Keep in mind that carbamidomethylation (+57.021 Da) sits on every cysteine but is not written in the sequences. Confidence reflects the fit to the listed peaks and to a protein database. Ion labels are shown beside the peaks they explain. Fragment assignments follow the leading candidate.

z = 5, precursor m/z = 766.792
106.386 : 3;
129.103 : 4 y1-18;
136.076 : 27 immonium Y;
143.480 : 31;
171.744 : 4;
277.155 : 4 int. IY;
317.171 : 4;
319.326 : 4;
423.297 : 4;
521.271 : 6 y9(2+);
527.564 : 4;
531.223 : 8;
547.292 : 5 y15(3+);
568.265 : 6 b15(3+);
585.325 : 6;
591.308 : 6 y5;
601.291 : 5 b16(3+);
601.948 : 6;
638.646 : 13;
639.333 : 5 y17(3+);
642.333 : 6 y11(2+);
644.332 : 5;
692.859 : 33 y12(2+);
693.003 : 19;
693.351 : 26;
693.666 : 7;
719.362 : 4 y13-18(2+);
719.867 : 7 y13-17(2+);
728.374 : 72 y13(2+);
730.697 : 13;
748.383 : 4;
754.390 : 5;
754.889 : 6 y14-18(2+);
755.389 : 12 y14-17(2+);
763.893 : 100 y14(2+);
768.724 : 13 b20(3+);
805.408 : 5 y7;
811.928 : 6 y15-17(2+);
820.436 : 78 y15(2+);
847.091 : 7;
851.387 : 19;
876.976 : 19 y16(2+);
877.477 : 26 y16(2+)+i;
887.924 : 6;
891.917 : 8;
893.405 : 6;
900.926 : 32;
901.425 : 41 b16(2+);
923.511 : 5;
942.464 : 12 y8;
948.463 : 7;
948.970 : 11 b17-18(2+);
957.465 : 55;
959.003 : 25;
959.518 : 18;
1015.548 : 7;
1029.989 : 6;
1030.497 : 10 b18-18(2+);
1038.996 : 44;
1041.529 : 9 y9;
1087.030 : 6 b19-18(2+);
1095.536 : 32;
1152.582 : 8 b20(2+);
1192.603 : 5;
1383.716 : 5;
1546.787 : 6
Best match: AM(+15.99)NGVTEK(+43.01)DRPSVEEVIYLLAATELVHVDSDKNK
ID confidence: 0.35

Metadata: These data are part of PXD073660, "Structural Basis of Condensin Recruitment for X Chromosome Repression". Species: Caenorhabditis elegans. The study asks how the C. elegans dosage compensation condensin IDC is recruited to the X chromosomes and identifies SDC-3 as an adaptor binding the DPY-27 elbow. Purified recombinant condensin IDC subcomplexes and SDC-3 fragments were cross-linked with BS3 and analysed by cross-linking mass spectrometry to support cryo-EM structural modelling. Sample details: treatment: BS3 cross-linking; dose: 0.5 mM BS3; extract: in-gel trypsin digest of cross-linked bands. For digestion, trypsin was used. Data were collected on Orbitrap Ascend.